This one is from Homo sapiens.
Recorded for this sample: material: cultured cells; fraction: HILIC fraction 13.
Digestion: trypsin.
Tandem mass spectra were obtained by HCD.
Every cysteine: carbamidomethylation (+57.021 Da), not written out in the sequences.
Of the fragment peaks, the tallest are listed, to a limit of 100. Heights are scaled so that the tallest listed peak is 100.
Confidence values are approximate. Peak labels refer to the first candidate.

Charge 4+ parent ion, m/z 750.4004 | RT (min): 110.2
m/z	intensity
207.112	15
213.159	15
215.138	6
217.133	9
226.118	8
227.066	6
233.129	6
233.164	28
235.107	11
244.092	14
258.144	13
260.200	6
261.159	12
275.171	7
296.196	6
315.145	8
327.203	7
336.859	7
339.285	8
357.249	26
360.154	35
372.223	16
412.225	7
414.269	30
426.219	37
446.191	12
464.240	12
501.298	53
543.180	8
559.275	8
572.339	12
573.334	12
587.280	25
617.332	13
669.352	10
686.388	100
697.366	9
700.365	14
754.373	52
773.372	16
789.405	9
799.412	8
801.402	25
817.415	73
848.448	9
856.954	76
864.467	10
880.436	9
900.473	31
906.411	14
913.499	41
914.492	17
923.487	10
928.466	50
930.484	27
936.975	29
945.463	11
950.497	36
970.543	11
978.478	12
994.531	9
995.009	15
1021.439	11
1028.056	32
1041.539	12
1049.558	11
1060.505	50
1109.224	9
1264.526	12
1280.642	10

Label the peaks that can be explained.
* 213.16 = b2
* 244.09 = DQ internal
* 260.20 = y2
* 357.25 = y3
* 414.27 = y4
* 464.24 = y9-H2O++
* 501.30 = y5
* 572.34 = y6
* 669.35 = y7-NH3
* 686.39 = y7
* 700.37 = y19+++
* 799.41 = y8-H2O
* 817.42 = y8
* 848.45 = b15-NH3++
* 856.95 = b15++
* 880.44 = y16++
* 900.47 = b8
* 913.50 = b16++
* 928.47 = y9-NH3
* 936.98 = y17++
* 1041.54 = y19-NH3++
* 1060.51 = y10

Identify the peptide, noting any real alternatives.
VISDKDLELLLDRSDLIDQMNASGPIK
Confidence: near certain, 99%

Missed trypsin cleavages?
2, after K5 and R13.

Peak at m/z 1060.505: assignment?
Identity of m/z 1060.505: y10 - the last 10 residues (DQMNASGPIK), charge 1+.

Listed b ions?
b2, b8, b15 and b16.

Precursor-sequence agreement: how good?
That is an error of +1.1 ppm, since the calculated m/z is 750.3996.